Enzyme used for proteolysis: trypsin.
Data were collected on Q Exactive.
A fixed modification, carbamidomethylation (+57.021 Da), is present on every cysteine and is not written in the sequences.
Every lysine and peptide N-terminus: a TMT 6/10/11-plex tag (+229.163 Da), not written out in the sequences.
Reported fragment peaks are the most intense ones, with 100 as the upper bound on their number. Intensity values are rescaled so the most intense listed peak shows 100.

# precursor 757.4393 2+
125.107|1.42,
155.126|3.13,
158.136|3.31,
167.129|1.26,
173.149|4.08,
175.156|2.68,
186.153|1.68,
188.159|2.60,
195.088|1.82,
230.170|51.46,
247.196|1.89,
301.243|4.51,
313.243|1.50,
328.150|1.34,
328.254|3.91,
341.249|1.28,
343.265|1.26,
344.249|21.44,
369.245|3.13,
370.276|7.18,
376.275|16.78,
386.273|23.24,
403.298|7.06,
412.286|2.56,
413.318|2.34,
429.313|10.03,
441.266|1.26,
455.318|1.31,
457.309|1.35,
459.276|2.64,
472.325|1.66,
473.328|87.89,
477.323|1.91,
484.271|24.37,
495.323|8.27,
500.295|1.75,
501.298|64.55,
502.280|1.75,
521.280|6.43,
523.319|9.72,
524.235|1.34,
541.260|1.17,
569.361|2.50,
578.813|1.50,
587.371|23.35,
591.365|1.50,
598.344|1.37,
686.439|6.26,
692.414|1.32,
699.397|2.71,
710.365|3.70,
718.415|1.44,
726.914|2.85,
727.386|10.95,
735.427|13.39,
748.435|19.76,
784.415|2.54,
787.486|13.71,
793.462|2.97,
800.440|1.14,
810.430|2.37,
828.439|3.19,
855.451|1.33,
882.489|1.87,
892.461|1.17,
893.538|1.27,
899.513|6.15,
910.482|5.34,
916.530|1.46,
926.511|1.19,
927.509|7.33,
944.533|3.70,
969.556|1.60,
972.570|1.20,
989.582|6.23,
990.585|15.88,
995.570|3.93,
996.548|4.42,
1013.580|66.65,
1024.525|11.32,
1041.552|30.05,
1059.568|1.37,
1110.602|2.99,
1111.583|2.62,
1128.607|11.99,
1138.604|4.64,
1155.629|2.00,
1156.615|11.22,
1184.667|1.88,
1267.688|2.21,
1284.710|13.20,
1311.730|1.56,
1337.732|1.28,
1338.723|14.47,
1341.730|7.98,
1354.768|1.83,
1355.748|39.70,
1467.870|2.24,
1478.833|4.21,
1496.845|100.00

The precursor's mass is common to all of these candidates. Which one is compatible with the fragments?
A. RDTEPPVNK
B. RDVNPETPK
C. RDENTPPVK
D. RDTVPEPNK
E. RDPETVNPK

Final answer: E, RDPETVNPK.

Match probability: 0.99
Fragment matches: 473.328 (y2+) | 1013.580 (y7+) | 501.298 (b2+) | 230.170 (intact tag) | 1041.552 (b7+) | 484.271 (b2-NH3+) | 587.371 (y3+) | 386.273 (b1+) | 748.435 (precursor-H2O++) | 376.275 (y1+) | 787.486 (y5+) | 1128.607 (y8+) | 1024.525 (b7-NH3+) | 727.386 (b4+) | 927.509 (b6+) | 521.280 (b7++) | 686.439 (y4+) | 899.513 (a6+) | 910.482 (b6-NH3+) | 1138.604 (b8+) | 996.548 (y7-NH3+) | 995.570 (y7-H2O+) | 710.365 (b4-NH3+) | 828.439 (b5+) | 1110.602 (y8-H2O+) | 699.397 (a4+) | 1111.583 (y8-NH3+) | 569.361 (y3-H2O+) | 810.430 (b5-H2O+) | 916.530 (y6+) | 598.344 (b3+) | 328.150 (int(PET)) | 455.318 (y2-H2O+) | 541.260 (int(PETVN)) | 800.440 (a5+)